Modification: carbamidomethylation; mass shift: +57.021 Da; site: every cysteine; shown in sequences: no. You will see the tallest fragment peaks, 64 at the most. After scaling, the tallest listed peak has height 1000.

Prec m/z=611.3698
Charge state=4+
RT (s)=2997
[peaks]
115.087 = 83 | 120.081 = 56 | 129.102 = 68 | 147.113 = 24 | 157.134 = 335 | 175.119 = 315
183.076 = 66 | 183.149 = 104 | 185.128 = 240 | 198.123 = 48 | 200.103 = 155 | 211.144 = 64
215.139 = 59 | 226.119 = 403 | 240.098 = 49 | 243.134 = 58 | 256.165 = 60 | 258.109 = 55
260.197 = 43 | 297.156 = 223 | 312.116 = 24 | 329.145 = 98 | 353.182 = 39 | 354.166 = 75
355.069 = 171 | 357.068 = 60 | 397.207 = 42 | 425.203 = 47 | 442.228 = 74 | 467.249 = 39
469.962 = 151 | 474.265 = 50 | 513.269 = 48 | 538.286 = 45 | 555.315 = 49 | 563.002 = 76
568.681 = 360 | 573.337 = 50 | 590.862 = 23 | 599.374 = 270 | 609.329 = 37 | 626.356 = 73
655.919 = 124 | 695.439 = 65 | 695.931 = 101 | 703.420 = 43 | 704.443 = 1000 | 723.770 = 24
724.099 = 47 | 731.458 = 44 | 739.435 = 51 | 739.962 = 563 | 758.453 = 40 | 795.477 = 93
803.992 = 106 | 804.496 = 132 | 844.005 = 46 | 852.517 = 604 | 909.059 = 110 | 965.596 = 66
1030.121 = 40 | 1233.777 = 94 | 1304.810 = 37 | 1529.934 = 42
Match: ALAQEILPQAPIAVRLGKVAIDR 0.99
Mods: none; Elemental formula: C110H192N32O30; Calculated mass: 2441.4482 Da; Precursor mass error: +0.8 ppm; Share of listed intensity explained: 83%; Precursor neutral mass: 2441.450 Da
Annotation:
a(2) 157.134
y(1) 175.119
int(LP-CO) 183.149
b(2) 185.128
int(PQ-CO) 198.123
int(AQ) 200.103
int(LP) 211.144
int(EI-CO) 215.139
int(PQ) 226.119
int(QE-H2O) 240.098
int(EI) 243.134
b(3) 256.165
int(QE) 258.109
int(PQA) 297.156
int(AQE) 329.145
int(LAQE) 442.228
y(13)³⁺ 469.962
y(4) 474.265
b(5) 513.269
y(16)³⁺ 568.681
y(5) 573.337
y(11)-NH3²⁺ 590.862
y(11)²⁺ 599.374
b(6)-NH3 609.329
b(6) 626.356
y(12)²⁺ 655.919
y(13)-H2O²⁺ 695.439
y(13)-NH3²⁺ 695.931
y(13)²⁺ 704.443
b(7) 739.435
y(14)²⁺ 739.962
y(7) 758.453
y(15)-NH3²⁺ 795.477
y(15)²⁺ 803.992
y(15)²⁺+i 804.496
y(16)-NH3²⁺ 844.005
y(16)²⁺ 852.517
y(17)²⁺ 909.059
y(18)²⁺ 965.596
y(19)²⁺ 1030.121

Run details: This sample is of Homo sapiens origin. Protease used: trypsin. Fragmentation type: HCD.